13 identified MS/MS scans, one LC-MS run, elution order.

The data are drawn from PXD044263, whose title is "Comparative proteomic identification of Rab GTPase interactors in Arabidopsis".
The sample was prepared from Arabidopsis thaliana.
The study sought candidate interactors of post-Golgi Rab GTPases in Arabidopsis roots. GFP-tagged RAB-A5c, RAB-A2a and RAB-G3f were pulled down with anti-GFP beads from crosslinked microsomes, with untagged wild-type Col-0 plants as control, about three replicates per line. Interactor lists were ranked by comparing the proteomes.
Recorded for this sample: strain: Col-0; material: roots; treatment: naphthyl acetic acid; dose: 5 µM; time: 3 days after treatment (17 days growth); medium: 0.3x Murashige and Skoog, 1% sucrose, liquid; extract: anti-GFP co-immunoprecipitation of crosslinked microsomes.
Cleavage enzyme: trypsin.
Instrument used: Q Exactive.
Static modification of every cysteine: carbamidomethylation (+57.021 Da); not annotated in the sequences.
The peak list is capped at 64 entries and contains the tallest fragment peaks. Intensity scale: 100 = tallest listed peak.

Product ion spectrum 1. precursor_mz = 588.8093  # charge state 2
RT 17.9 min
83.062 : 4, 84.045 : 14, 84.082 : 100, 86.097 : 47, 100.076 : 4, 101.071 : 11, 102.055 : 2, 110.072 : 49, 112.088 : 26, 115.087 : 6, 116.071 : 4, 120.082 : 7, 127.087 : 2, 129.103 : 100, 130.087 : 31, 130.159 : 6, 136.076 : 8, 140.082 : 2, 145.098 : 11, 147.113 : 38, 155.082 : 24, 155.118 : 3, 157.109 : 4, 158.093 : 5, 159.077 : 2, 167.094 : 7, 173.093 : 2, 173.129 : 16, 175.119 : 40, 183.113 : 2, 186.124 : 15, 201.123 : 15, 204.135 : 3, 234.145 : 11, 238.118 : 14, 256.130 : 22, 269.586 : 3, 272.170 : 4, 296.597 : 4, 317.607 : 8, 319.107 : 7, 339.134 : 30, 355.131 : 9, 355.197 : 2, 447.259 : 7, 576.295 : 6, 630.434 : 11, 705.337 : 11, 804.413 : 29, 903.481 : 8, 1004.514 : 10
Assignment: ATTVVEEGKDK
Posterior probability: 99%
Modifications: none; Order not shown by the fragments: A1-T2, G8-D10
Fragment assignments:
  84.045 E-H2O immonium
  84.082 K-NH3 immonium
  102.055 E immonium
  129.103 y1-H2O
  130.087 y1-NH3
  145.098 a2
  147.113 y1
  155.082 b2-H2O
  173.093 b2
  256.130 b3-H2O
  355.197 b4-H2O
  447.259 y4
  576.295 y5
  705.337 y6
  804.413 y7
  903.481 y8
  1004.514 y9

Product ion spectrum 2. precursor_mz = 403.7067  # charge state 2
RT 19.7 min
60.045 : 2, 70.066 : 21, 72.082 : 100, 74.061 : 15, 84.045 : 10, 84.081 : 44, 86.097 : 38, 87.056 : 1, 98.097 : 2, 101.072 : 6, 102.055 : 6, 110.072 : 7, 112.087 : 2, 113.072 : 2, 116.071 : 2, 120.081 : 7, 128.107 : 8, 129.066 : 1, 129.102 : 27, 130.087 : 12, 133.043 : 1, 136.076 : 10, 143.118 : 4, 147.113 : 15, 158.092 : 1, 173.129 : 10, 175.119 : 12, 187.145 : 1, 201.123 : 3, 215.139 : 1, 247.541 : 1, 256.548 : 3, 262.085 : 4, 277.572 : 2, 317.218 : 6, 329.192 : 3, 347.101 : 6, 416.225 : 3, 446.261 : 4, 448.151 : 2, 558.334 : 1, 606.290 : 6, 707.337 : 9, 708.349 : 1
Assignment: VTCEGIK
Posterior probability: 99%
Modifications: only the fixed ones; Order not shown by the fragments: G5-I6
Fragment assignments:
  72.082 V immonium
  74.061 T immonium
  84.045 E-H2O immonium
  84.081 K-NH3 immonium
  86.097 L/I immonium
  102.055 E immonium
  129.102 y1-H2O
  130.087 y1-NH3
  133.043 C(cam) immonium
  147.113 y1
  173.129 a2
  201.123 b2
  262.085 internal TC
  317.218 y3
  347.101 internal CEG
  446.261 y4
  448.151 internal TCEG
  606.290 y5
  707.337 y6

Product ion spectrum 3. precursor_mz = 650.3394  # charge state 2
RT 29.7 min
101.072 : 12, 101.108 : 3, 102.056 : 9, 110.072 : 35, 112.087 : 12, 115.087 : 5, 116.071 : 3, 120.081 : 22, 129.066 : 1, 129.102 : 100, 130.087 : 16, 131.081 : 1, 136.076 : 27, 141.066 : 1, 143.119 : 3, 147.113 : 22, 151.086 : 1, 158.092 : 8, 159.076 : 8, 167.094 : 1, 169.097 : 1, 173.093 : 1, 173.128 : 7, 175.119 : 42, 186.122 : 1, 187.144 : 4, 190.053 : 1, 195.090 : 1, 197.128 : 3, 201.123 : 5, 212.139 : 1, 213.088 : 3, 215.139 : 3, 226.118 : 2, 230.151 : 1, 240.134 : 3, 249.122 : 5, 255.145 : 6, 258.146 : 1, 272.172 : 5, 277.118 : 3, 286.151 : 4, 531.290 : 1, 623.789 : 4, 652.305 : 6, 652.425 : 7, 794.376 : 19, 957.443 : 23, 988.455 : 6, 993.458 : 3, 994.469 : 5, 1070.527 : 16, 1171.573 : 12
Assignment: KTIYGSNTYPR
Posterior probability: 99%
Modifications: none; Order not shown by the fragments: G5-Y9
Fragment assignments:
  101.108 a1
  112.087 R-NH3 immonium
  136.076 Y immonium
  158.092 y1-NH3
  175.119 y1
  212.139 b2-H2O
  230.151 b2
  255.145 y2-NH3
  272.172 y2
  794.376 y7
  957.443 y8
  1070.527 y9
  1171.573 y10

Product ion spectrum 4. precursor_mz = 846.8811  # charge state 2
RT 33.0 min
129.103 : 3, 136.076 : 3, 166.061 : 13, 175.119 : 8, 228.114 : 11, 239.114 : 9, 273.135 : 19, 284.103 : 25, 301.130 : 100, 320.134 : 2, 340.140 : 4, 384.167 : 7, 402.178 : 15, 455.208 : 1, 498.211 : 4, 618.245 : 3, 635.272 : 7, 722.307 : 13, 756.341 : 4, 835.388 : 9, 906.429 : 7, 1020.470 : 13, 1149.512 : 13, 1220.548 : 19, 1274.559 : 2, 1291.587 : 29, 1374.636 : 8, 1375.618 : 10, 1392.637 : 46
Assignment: YHTAAENALSHCYR
Posterior probability: 99%
Modifications: only the fixed ones; Order not shown by the fragments: Y1-H2, C12-Y13
Fragment assignments:
  136.076 Y immonium
  175.119 y1
  239.114 internal HT
  273.135 a2
  301.130 b2
  384.167 b3-H2O
  402.178 b3
  455.208 b4-H2O
  498.211 y3
  618.245 y4-NH3
  635.272 y4
  722.307 y5
  756.341 y13-H2O²⁺
  835.388 y6
  906.429 y7
  1020.470 y8
  1149.512 y9
  1220.548 y10
  1274.559 y11-NH3
  1291.587 y11
  1374.636 y12-H2O
  1375.618 y12-NH3
  1392.637 y12

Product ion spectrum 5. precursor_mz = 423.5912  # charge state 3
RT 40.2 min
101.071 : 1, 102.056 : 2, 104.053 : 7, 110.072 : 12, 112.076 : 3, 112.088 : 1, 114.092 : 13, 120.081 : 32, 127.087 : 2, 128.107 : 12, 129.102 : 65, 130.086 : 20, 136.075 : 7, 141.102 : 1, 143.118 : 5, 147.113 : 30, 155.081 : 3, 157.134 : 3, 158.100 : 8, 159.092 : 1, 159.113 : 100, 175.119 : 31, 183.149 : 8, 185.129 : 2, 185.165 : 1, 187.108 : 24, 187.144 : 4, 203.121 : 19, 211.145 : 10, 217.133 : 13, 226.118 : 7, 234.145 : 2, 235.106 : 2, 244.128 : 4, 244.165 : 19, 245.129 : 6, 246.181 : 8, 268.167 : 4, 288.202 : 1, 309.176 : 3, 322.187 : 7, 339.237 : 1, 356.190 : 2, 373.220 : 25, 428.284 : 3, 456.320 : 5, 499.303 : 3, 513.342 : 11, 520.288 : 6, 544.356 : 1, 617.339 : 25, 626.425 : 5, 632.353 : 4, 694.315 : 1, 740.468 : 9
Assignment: SVVDKNLGPLVK
Posterior probability: 99%
Modifications: none; Order not shown by the fragments: S1-V2, V3-K5, P9-L10
Fragment assignments:
  129.102 y1-H2O
  130.086 y1-NH3
  147.113 y1
  159.113 a2
  187.108 b2
  246.181 y2
  268.167 b3-H2O
  456.320 y4
  513.342 y5
  626.425 y6
  740.468 y7

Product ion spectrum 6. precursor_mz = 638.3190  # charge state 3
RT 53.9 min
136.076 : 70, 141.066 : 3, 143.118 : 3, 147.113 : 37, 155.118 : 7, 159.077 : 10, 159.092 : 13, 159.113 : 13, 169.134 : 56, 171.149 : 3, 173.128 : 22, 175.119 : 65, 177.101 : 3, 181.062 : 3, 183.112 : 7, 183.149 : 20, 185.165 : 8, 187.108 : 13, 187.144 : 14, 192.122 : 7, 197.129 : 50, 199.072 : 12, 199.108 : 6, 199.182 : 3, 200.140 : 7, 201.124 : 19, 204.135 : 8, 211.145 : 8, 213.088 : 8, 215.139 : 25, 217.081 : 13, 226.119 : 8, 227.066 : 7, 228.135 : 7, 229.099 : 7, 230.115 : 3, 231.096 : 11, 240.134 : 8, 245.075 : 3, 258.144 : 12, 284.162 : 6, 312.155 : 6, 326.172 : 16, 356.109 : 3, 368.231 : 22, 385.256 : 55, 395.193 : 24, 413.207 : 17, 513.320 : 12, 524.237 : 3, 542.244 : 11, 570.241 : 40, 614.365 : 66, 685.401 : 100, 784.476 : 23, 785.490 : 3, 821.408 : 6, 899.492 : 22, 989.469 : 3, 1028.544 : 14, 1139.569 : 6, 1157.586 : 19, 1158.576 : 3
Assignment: ESITEPVEEDVATQPIR
Posterior probability: 99%
Modifications: none; Order not shown by the fragments: E1-S2, I3-V7, P15-I16
Fragment assignments:
  169.134 internal PV-CO
  173.128 internal SI-CO
  175.119 y1
  183.112 internal SI-H2O
  183.149 internal PI-CO
  187.144 internal IT-CO
  197.129 internal PV
  199.072 b2-H2O
  201.124 internal SI
  211.145 internal PI
  215.139 internal IT
  217.081 b2
  226.119 internal QP
  230.115 internal TQ
  312.155 b3-H2O
  326.172 internal EPV
  368.231 y3-NH3
  385.256 y3
  413.207 b4-H2O
  513.320 y4
  542.244 b5-H2O
  570.241 internal PVEED
  614.365 y5
  685.401 y6
  784.476 y7
  899.492 y8
  1028.544 y9
  1139.569 y10-H2O
  1157.586 y10

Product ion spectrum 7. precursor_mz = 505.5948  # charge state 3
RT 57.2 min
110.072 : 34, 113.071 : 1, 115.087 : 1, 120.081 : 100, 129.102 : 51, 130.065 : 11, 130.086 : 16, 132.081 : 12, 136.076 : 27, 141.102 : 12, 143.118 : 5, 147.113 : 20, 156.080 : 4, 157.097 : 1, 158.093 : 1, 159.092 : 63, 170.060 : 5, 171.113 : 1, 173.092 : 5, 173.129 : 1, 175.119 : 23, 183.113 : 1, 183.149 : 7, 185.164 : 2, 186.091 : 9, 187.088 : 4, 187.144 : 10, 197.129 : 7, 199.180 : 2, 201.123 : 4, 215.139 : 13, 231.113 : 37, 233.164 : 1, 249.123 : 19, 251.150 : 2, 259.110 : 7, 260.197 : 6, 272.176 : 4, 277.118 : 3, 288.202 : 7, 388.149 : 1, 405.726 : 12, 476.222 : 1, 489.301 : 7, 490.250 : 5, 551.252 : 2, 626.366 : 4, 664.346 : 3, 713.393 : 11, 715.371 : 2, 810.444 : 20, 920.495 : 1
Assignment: EFELWPSHTQLK
Posterior probability: 99%
Modifications: none; Order not shown by the fragments: E1-F2, E3-W5, T9-Q10
Fragment assignments:
  110.072 H immonium
  120.081 F immonium
  129.102 y1-H2O
  130.086 y1-NH3
  147.113 y1
  159.092 W immonium
  249.123 a2
  259.110 b2-H2O
  260.197 y2
  277.118 b2
  388.149 b3-H2O
  405.726 y7²⁺
  489.301 y4
  490.250 y8-NH3²⁺
  551.252 internal PSHTQ
  626.366 y5
  713.393 y6
  810.444 y7

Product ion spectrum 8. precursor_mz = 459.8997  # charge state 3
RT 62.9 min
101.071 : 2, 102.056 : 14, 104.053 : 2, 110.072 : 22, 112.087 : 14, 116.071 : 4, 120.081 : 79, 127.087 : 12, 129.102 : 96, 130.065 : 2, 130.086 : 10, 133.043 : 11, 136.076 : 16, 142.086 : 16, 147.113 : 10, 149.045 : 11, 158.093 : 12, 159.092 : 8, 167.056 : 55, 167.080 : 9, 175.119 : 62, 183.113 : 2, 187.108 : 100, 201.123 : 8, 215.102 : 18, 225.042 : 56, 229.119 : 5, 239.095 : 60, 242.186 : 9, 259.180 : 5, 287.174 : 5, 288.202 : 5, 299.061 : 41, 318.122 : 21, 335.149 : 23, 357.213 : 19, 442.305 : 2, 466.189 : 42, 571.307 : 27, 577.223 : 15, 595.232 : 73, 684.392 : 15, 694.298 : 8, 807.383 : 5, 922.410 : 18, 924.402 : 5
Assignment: DVLKDLVEMCR
Posterior probability: 99%
Modifications: only the fixed ones; Order not shown by the fragments: D1-V2, L3-K4
Fragment assignments:
  102.056 E immonium
  104.053 M immonium
  112.087 R-NH3 immonium
  133.043 C(cam) immonium
  158.093 y1-NH3
  175.119 y1
  187.108 a2
  201.123 internal DL-CO
  215.102 b2
  229.119 internal DL
  242.186 internal LK
  318.122 y2-NH3
  335.149 y2
  357.213 internal LKD
  466.189 y3
  571.307 b5
  577.223 y4-H2O
  595.232 y4
  684.392 b6
  694.298 y5
  807.383 y6
  922.410 y7

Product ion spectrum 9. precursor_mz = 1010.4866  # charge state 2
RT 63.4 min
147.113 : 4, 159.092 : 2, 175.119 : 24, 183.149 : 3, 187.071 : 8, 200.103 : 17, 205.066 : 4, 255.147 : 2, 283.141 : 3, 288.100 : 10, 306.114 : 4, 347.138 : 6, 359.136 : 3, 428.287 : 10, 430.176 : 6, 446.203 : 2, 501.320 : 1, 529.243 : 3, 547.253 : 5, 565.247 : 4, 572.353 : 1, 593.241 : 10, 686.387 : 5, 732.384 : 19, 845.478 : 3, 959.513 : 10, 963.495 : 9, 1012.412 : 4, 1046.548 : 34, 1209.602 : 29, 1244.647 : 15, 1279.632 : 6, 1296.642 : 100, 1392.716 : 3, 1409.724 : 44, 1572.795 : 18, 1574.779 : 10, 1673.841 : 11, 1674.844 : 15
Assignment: AAGM[+15.9949]TYISYSNICANIVR
Posterior probability: 99%
Modifications: oxidation on M4; Order not shown by the fragments: A1-G3, N15-V17
Fragment assignments:
  175.119 y1
  200.103 b3
  205.066 internal GM[+15.9949]
  283.141 b4-CH4SO
  288.100 internal GM[+15.9949]T-H2O
  306.114 internal GM[+15.9949]T
  347.138 b4
  430.176 b5-H2O
  501.320 y4
  547.253 b6-CH4SO
  572.353 y5
  593.241 b6-H2O
  732.384 y6
  845.478 y7
  959.513 y8
  1046.548 y9
  1209.602 y10
  1296.642 y11
  1392.716 y12-NH3
  1409.724 y12
  1572.795 y13
  1673.841 y14
  1674.844 y14 13C

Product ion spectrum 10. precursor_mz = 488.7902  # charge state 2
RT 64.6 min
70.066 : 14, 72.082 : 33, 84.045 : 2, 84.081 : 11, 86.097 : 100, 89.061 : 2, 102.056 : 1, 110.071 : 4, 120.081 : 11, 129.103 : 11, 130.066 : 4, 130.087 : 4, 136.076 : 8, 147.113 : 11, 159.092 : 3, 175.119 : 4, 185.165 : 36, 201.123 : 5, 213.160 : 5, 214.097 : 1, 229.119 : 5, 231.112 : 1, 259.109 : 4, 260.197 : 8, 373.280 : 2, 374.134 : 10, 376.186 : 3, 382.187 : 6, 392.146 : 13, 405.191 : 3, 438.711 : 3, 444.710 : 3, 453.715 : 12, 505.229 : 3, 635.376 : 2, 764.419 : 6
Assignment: LVEFDLLK
Posterior probability: 99%
Modifications: none; Order not shown by the fragments: L1-V2, F4-D5
Fragment assignments:
  72.082 V immonium
  84.045 E-H2O immonium
  84.081 K-NH3 immonium
  86.097 L/I immonium
  102.056 E immonium
  120.081 F immonium
  129.103 y1-H2O
  130.087 y1-NH3
  147.113 y1
  185.165 a2
  201.123 internal VE-CO
  213.160 b2
  229.119 internal VE
  260.197 y2
  373.280 y3
  374.134 internal EFD-H2O
  376.186 internal VEF
  392.146 internal EFD
  505.229 internal EFDL
  635.376 y5
  764.419 y6

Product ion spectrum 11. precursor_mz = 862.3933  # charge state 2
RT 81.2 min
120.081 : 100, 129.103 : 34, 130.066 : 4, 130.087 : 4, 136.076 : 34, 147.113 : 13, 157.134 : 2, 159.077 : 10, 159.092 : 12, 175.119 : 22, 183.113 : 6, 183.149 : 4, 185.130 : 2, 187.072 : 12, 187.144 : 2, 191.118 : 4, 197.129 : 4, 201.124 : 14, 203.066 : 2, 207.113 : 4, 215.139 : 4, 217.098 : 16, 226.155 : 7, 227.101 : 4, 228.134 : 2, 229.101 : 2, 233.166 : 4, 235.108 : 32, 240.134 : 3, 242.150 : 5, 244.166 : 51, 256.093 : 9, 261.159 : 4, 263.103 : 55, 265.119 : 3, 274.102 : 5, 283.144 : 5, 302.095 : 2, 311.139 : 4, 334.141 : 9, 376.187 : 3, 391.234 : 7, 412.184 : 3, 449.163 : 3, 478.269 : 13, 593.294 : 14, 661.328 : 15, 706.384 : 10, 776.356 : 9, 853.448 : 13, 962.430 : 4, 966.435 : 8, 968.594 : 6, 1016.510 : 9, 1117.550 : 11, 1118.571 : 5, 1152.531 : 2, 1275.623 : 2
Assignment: FDADSATYFLDSFPK
Posterior probability: 99%
Modifications: none; Order not shown by the fragments: F1-D2, S5-A6
Fragment assignments:
  120.081 F immonium
  129.103 y1-H2O
  130.087 y1-NH3
  136.076 Y immonium
  147.113 y1
  159.077 internal SA
  187.072 internal DA
  203.066 internal DS
  226.155 y2-H2O
  233.166 internal FL-CO
  235.108 a2
  244.166 y2
  256.093 internal ADS-H2O
  261.159 internal FL
  263.103 b2
  265.119 internal TY
  274.102 internal ADS
  283.144 internal YF-CO
  311.139 internal YF
  334.141 b3
  376.187 internal FLD
  391.234 y3
  449.163 b4
  478.269 y4
  593.294 y5
  706.384 y6
  853.448 y7
  1016.510 y8
  1117.550 y9
  1275.623 y11

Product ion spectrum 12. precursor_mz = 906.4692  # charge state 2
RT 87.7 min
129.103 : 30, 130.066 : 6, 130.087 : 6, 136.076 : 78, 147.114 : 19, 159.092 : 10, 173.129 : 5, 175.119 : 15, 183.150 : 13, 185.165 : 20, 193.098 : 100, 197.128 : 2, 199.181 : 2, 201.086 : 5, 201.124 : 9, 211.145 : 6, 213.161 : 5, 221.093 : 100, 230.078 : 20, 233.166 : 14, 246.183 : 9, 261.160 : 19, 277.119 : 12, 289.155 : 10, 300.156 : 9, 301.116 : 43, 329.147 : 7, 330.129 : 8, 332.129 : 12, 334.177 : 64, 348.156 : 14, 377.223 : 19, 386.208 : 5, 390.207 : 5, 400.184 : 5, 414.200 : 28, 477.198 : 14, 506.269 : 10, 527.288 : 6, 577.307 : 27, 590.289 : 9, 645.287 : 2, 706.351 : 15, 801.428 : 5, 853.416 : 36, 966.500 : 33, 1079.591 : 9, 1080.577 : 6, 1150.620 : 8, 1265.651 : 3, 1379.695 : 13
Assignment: GYLVNDAIIFEAEMVK
Posterior probability: 99%
Modifications: none; Order not shown by the fragments: G1-Y2
Fragment assignments:
  129.103 y1-H2O
  130.087 y1-NH3
  136.076 Y immonium
  147.114 y1
  185.165 internal LV-CO
  193.098 a2
  201.086 internal EA
  213.161 internal LV
  221.093 b2
  230.078 internal ND
  233.166 internal IF-CO
  246.183 y2
  261.160 internal IF
  277.119 internal FE
  300.156 internal DAI
  301.116 internal NDA
  329.147 internal VND
  330.129 internal EAE
  332.129 internal AEM
  334.177 b3
  348.156 internal FEA
  377.223 y3
  390.207 internal IFE
  400.184 internal VNDA
  414.200 internal NDAI
  477.198 internal FEAE
  506.269 y4
  577.307 y5
  645.287 b6-NH3
  706.351 y6
  853.416 y7
  966.500 y8
  1079.591 y9
  1150.620 y10
  1265.651 y11
  1379.695 y12

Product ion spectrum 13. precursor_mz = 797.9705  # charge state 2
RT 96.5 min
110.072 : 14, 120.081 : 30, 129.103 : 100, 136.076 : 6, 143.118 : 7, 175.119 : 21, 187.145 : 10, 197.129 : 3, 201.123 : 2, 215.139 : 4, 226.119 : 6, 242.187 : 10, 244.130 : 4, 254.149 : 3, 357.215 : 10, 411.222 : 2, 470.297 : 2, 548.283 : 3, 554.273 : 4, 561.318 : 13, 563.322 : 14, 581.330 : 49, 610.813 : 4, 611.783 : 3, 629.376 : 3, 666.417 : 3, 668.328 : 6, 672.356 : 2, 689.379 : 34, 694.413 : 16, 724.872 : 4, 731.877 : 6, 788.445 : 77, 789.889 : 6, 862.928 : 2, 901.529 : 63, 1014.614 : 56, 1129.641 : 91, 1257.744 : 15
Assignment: [-17.0265]-QLLKDLIVQCLLR
Posterior probability: 99%
Modifications: cyclisation to pyroglutamate on the N-terminus; Order not shown by the fragments: Q1-L3, C10-L12
Fragment assignments:
  175.119 y1
  197.129 a2
  242.187 internal LK
  244.130 internal KD
  357.215 internal LKD
  470.297 internal LLKD
  561.318 y4
  563.322 b5-H2O
  581.330 b5
  629.376 y10²⁺
  666.417 a6
  672.356 y5-NH3
  689.379 y5
  694.413 b6
  788.445 y6
  901.529 y7
  1014.614 y8
  1129.641 y9
  1257.744 y10